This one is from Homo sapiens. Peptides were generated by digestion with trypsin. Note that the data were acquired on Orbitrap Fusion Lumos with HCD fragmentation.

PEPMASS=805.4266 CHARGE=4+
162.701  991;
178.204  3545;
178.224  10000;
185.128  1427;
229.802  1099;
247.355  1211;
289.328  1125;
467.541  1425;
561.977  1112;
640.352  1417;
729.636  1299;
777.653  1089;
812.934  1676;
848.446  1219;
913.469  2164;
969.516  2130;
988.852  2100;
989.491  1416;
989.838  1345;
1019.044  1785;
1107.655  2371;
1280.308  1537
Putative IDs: {"IAAPSGSAADK[+114.0429]VVIEAC[+57.0215]DELGIILAHTNLR": 0.60, "another sequence or form": 0.40}
Identified fragments: b2 (185.13), y5 (640.35), y14++ (812.93), y15++ (848.45), y17++ (969.52), y18++ (1019.04), y10 (1107.66)